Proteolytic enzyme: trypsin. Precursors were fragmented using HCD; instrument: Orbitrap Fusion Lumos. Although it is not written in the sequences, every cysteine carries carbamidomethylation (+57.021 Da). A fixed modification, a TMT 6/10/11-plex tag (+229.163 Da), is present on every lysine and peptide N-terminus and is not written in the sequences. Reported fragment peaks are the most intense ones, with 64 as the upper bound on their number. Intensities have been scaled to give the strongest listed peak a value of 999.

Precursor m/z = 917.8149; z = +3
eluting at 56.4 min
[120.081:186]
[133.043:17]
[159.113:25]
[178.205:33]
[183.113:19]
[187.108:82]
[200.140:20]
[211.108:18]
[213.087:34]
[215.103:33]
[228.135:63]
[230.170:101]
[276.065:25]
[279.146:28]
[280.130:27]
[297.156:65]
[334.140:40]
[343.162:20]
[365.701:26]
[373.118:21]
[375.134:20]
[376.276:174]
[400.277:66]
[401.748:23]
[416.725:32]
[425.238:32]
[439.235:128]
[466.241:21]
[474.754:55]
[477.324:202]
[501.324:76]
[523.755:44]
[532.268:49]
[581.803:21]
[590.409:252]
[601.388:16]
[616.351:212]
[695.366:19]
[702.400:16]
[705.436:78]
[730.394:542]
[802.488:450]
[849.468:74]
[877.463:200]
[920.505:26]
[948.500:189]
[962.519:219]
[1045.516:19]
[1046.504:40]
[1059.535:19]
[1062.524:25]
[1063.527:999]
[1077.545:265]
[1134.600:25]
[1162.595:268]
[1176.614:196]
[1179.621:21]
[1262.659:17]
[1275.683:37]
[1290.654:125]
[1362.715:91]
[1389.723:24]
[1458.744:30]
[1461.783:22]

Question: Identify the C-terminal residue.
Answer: K = lysine.

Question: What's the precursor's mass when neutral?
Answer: 2750.423 Da, from (m/z − 1.00728) × 3.

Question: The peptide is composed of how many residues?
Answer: Its length is 21 residues.

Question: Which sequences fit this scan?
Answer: GLTDNFADVQVSVVDCPDLTK, probability 99%

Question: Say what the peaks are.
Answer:
immonium F	120.081
immonium C(cam)	133.043
VS-CO internal	159.113
VS internal	187.108
VQ-CO internal	200.140
PD internal	213.087
DV internal	215.103
VQ internal	228.135
whole tag	230.170
DC internal	276.065
FAD internal	334.140
DVQ internal	343.162
DCP internal	373.118
VDC internal	375.134
y1	376.276
b2	400.277
y5++	401.748
y2	477.324
b3	501.324
y3	590.409
b4	616.351
a5	702.400
y4	705.436
b5	730.394
y5	802.488
a6	849.468
b6	877.463
a7	920.505
b7	948.500
y6	962.519
b8-H2O	1045.516
b8-NH3	1046.504
y7-H2O	1059.535
b8	1063.527
y7	1077.545
a9	1134.600
b9	1162.595
y8	1176.614
a10	1262.659
y9	1275.683
b10	1290.654
y10	1362.715
b11	1389.723
b12-H2O	1458.744
y11	1461.783

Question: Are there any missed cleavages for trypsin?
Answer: None were missed.

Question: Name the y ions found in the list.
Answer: y1, y2, y3, y4, y5, y6, y7, y8, y9, y10 and y11.

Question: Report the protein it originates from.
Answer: Ester hydrolase C11orf54 homolog (Q91V76), residues 23 to 43.

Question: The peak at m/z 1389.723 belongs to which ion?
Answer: The annotation at m/z 1389.723 is b11, which stands for the first 11 residues (GLTDNFADVQV), charge 1+.